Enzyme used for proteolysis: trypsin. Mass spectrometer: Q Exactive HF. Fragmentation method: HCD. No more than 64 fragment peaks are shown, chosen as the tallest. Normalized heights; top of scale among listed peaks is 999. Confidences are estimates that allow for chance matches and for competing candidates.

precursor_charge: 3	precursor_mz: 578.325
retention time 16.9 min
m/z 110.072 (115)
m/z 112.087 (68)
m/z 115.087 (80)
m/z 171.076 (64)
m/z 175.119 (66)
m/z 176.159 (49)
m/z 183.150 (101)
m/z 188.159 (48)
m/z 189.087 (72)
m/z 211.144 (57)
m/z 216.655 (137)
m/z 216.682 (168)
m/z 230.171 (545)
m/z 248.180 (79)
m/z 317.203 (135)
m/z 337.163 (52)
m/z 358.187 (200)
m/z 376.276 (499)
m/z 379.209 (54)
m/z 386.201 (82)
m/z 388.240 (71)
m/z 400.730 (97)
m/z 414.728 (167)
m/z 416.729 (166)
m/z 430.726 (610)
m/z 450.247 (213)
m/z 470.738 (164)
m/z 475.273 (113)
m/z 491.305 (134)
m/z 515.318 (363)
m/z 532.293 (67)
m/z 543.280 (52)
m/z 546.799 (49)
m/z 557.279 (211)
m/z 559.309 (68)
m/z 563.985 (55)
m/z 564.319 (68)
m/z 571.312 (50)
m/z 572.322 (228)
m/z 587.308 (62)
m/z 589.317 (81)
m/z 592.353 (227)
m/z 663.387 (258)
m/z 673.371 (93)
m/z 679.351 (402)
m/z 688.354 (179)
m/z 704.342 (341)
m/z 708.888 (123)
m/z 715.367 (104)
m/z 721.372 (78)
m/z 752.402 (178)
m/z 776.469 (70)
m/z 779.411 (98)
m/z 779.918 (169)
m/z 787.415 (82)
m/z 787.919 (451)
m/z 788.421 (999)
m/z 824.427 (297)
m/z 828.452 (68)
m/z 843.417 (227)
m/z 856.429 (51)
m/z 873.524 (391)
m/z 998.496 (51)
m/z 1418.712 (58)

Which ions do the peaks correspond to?
* 376.276 = y1
* 491.305 = y2
* 592.353 = y3
* 663.387 = y4
* 776.469 = y5
* 873.524 = y6
* 515.318 = y7^2+
* 673.371 = y11^2+
* 708.888 = y12^2+
* 317.203 = b1
* 388.240 = b2
* 475.273 = b3
* 532.293 = b4
* 589.317 = b5
* 704.342 = b6
* 430.726 = b7^2+
* 571.312 = b10^2+
* 679.351 = b12^2+
* 564.319 = y8-17^2+
* 843.417 = b7-17
* 470.738 = b8-17^2+
* 572.322 = precursor-18^3+
* 183.150 = PL-28 internal
* 211.144 = PL internal
* 112.087 = imm(R-17)
* 230.171 = intact tag

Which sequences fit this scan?
  [TMT6plex]-SASGGDRPLATDK[TMT6plex] [0.99]